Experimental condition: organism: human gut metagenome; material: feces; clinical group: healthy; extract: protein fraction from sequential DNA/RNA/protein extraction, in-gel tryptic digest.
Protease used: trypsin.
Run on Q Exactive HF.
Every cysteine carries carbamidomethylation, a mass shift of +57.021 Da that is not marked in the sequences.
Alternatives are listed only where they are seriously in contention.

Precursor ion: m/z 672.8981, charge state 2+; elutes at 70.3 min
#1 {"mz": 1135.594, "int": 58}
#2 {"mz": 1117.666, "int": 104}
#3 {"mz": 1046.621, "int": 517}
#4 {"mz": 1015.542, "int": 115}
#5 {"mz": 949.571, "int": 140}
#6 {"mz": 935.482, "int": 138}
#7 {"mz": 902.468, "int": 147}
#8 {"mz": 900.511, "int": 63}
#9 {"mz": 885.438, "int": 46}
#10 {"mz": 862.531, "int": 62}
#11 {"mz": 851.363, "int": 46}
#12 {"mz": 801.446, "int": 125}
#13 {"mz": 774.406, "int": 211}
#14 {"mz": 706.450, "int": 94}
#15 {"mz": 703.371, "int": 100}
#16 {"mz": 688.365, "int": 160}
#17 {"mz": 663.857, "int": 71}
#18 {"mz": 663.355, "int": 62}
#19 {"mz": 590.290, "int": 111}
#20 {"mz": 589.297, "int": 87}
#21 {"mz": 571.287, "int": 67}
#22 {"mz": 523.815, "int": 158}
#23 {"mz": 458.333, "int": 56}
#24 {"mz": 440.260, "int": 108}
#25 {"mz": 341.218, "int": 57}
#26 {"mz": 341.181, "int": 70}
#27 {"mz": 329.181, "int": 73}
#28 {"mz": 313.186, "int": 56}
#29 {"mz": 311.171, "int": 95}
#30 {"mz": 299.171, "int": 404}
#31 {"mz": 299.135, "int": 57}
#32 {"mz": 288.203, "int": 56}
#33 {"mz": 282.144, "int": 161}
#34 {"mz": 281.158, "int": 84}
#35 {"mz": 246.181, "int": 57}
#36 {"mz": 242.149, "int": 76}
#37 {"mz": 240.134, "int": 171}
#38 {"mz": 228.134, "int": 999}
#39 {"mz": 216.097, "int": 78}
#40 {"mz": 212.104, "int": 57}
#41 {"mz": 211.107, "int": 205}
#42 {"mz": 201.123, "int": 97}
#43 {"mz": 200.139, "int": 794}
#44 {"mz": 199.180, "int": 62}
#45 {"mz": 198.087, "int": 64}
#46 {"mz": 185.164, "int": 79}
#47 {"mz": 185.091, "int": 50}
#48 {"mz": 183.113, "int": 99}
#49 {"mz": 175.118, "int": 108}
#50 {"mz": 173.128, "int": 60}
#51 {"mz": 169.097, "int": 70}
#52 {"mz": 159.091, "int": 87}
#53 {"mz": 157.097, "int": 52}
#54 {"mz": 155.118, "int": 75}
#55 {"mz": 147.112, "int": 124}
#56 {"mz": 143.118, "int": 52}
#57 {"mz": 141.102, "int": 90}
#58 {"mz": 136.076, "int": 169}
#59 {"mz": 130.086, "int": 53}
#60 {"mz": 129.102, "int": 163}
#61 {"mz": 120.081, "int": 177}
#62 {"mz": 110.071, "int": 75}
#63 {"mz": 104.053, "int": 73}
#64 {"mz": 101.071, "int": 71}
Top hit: NLAPSGVTFVIVK
Confidence: 0.99
Precursor error: +0.3 ppm | Bonds covered: 8 of 12 | Neutral mass: 1343.782 Da | Stretches of unproven order: N1-L2, G6-V7, T8-F9, V10-I11
Peak identities:
#1 {"mz": 1135.594, "int": 58} ?
#2 {"mz": 1117.666, "int": 104} y11
#3 {"mz": 1046.621, "int": 517} y10
#4 {"mz": 1015.542, "int": 115} ?
#5 {"mz": 949.571, "int": 140} y9
#6 {"mz": 935.482, "int": 138} ?
#7 {"mz": 902.468, "int": 147} ?
#8 {"mz": 900.511, "int": 63} ?
#9 {"mz": 885.438, "int": 46} ?
#10 {"mz": 862.531, "int": 62} y8
#11 {"mz": 851.363, "int": 46} ?
#12 {"mz": 801.446, "int": 125} ?
#13 {"mz": 774.406, "int": 211} ?
#14 {"mz": 706.450, "int": 94} y6
#15 {"mz": 703.371, "int": 100} ?
#16 {"mz": 688.365, "int": 160} ?
#17 {"mz": 663.857, "int": 71} ?
#18 {"mz": 663.355, "int": 62} ?
#19 {"mz": 590.290, "int": 111} ?
#20 {"mz": 589.297, "int": 87} internal PSGVTF
#21 {"mz": 571.287, "int": 67} ?
#22 {"mz": 523.815, "int": 158} y10²⁺
#23 {"mz": 458.333, "int": 56} y4
#24 {"mz": 440.260, "int": 108} ?
#25 {"mz": 341.218, "int": 57} ?
#26 {"mz": 341.181, "int": 70} internal PSGV
#27 {"mz": 329.181, "int": 73} ?
#28 {"mz": 313.186, "int": 56} ?
#29 {"mz": 311.171, "int": 95} ?
#30 {"mz": 299.171, "int": 404} b3
#31 {"mz": 299.135, "int": 57} ?
#32 {"mz": 288.203, "int": 56} ?
#33 {"mz": 282.144, "int": 161} b3-NH3
#34 {"mz": 281.158, "int": 84} b3-H2O
#35 {"mz": 246.181, "int": 57} y2
#36 {"mz": 242.149, "int": 76} ?
#37 {"mz": 240.134, "int": 171} ?
#38 {"mz": 228.134, "int": 999} b2
#39 {"mz": 216.097, "int": 78} ?
#40 {"mz": 212.104, "int": 57} ?
#41 {"mz": 211.107, "int": 205} b2-NH3
#42 {"mz": 201.123, "int": 97} internal VT
#43 {"mz": 200.139, "int": 794} a2
#44 {"mz": 199.180, "int": 62} ?
#45 {"mz": 198.087, "int": 64} ?
#46 {"mz": 185.164, "int": 79} ?
#47 {"mz": 185.091, "int": 50} internal PS
#48 {"mz": 183.113, "int": 99} internal VT-H2O
#49 {"mz": 175.118, "int": 108} ?
#50 {"mz": 173.128, "int": 60} internal VT-CO
#51 {"mz": 169.097, "int": 70} internal AP
#52 {"mz": 159.091, "int": 87} ?
#53 {"mz": 157.097, "int": 52} internal GV
#54 {"mz": 155.118, "int": 75} ?
#55 {"mz": 147.112, "int": 124} y1
#56 {"mz": 143.118, "int": 52} ?
#57 {"mz": 141.102, "int": 90} internal AP-CO
#58 {"mz": 136.076, "int": 169} ?
#59 {"mz": 130.086, "int": 53} y1-NH3
#60 {"mz": 129.102, "int": 163} y1-H2O
#61 {"mz": 120.081, "int": 177} imm F
#62 {"mz": 110.071, "int": 75} ?
#63 {"mz": 104.053, "int": 73} ?
#64 {"mz": 101.071, "int": 71} ?